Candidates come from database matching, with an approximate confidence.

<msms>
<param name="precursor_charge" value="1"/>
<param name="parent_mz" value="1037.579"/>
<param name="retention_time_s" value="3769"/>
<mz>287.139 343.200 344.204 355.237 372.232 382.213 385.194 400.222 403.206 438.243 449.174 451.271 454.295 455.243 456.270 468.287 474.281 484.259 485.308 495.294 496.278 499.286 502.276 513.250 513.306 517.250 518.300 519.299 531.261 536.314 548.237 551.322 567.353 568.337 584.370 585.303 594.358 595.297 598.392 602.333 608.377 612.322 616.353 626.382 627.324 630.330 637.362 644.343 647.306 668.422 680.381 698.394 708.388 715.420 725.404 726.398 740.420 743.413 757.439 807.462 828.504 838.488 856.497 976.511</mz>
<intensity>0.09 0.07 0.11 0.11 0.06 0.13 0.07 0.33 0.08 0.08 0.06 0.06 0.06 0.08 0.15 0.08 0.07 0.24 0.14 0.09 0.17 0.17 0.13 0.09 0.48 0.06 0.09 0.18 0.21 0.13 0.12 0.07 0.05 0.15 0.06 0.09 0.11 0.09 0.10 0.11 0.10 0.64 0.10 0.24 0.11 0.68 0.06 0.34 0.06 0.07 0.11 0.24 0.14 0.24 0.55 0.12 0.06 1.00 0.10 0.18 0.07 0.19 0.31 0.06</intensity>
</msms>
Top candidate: VMLGTQLLY
Confidence in the match: confident
Mods: none; Precursor neutral mass: 1036.572 Da
Annotation: 743.413 = b7 | 630.330 = b6 | 612.322 = b6-H2O | 725.404 = b7-H2O | 400.222 = internal LGTQ | 856.497 = b8 | 715.420 = a7 | 484.259 = b5-H2O | 838.488 = b8-H2O | 807.462 = y7 | 519.299 = y4-NH3 | 502.276 = b5 | 536.314 = y4 | 726.398 = b7-NH3 | 355.237 = internal QLL | 602.333 = a6 | 344.204 = b3 | 518.300 = y4-H2O | 287.139 = internal GTQ | 403.206 = internal MLGT | 828.504 = a8 | 343.200 = internal TQL | 474.281 = a5 | 637.362 = y5

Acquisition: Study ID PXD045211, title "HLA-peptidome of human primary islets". Material from Homo sapiens was analysed. The sample: material: pancreatic islets; clinical group: non-diabetic donor; treatment: none (untreated); extract: HLA class I-bound peptides (W6/32 immunoprecipitation). No protease was added before measurement. Spectra were acquired on timsTOF SCP.